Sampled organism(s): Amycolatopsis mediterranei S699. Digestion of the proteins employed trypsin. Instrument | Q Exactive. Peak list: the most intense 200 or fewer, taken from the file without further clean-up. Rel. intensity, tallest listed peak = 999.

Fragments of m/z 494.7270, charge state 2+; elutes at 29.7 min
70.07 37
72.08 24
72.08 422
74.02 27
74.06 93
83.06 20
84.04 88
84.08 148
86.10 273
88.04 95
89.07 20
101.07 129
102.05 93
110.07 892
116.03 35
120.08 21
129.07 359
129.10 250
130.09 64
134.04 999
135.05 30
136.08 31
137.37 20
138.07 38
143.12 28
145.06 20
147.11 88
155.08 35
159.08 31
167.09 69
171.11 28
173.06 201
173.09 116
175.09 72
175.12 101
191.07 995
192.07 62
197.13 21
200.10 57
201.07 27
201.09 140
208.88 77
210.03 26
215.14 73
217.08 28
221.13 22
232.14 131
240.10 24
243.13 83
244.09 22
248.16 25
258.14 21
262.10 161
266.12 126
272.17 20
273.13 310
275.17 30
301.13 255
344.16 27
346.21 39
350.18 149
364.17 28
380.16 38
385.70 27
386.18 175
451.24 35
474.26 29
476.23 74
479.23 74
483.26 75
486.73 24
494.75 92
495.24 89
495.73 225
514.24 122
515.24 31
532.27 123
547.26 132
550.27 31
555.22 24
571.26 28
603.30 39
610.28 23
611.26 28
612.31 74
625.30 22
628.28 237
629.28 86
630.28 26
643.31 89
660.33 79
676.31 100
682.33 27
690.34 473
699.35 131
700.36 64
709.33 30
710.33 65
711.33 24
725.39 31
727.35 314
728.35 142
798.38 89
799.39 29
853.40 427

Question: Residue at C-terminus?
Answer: Aspartate, D.

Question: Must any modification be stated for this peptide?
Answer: None to report.

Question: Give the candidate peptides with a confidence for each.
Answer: TFHQGGVAGD, firm

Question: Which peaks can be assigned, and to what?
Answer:
72.08  immonium V
74.06  a1
84.04  immonium Q-17
88.04  immonium D
101.07  immonium Q
110.07  immonium H
116.03  y1-18
120.08  immonium F
129.07  int(AG)
134.04  y1
135.05  y1 13C
143.12  int(VA-28)
171.11  int(VA)
173.06  y2-18
191.07  y2
192.07  y2 13C
221.13  a2
244.09  y3-18
262.10  y3
266.12  int(HQ)
364.17  b7^2
386.18  b3
514.24  b4
515.24  b4 13C
571.26  b5
610.28  b6-18
611.26  b6-17
628.28  b6
629.28  b6 13C
630.28  b6 13C2
709.33  b7-18
710.33  b7-17
727.35  b7
728.35  b7 13C
798.38  b8
799.39  b8 13C

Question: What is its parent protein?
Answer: DNA-directed RNA polymerase subunit beta' (rpoC, A0A9R0U633), residues 1003 to 1012.

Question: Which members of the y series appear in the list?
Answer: y1, y2 and y3.